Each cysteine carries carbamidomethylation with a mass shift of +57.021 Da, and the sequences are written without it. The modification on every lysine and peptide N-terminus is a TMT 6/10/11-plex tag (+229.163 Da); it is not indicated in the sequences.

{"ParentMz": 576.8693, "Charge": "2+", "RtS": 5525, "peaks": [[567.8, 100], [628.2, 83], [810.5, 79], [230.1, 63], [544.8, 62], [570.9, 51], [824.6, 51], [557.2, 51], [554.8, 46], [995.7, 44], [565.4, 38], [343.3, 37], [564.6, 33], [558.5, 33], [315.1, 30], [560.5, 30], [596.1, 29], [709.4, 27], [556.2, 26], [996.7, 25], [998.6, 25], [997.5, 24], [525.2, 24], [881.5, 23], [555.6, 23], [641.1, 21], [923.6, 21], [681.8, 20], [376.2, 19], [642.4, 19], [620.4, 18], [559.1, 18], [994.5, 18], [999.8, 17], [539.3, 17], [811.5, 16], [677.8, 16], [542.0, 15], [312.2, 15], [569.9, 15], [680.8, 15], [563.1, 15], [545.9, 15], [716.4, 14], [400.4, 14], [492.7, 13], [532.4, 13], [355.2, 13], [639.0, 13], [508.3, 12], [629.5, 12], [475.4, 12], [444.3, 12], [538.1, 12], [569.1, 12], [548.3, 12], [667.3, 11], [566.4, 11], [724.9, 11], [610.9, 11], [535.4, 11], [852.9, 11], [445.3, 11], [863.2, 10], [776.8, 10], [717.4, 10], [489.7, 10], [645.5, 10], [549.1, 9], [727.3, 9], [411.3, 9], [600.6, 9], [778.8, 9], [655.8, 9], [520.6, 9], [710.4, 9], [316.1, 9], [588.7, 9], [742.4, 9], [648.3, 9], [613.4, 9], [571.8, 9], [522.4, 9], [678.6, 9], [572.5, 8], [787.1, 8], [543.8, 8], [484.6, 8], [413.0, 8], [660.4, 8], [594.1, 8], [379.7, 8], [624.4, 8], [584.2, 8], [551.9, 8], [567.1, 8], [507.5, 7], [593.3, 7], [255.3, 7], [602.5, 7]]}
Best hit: LTLAPVGPR
Estimated probability: 0.99
Mods: only the fixed ones; Calculated mass: 1151.7229 Da; Share of listed intensity explained: 29%; Source protein: Phosphatidylinositol 4,5-bisphosphate 5-phosphatase A (Inpp5j, P59644); Protein positions: 57-65; Precursor neutral mass: 1151.724 Da; Residues the ladder does not order: P5-V6, P8-R9
Annotation: y5 = 525.2 | y7 = 709.4 | y8 = 810.5 | b1 = 343.3 | b2 = 444.3 | b3 = 557.2 | b4 = 628.2 | b6 = 824.6 | b7 = 881.5 | y2-NH3 = 255.3 | b3-H2O = 539.3 | a1 = 315.1 | precursor-H2O^2 = 567.8 | y7 13C = 710.4 | y8 13C = 811.5

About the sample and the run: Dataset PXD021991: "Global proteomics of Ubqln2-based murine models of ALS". Species in the dataset: Homo sapiens and Mus musculus. Urea lysis, reduction/alkylation, methanol-chloroform precipitation, LysC/trypsin digestion, TMT10-plex labelling, basic-pH reversed-phase fractionation (12 fractions), nanoLC C18 with SPS-MS3 on an Orbitrap Fusion. The sample: material: hippocampus; tmt channels: Ubqln2 knockout and wild type littermates mixed; method: TMT10-plex SPS-MS3, Orbitrap Fusion; fraction: 4. The proteins were cleaved with trypsin. The data were collected using CID fragmentation. Low-resolution MS/MS; allow 0.5 m/z on fragment masses.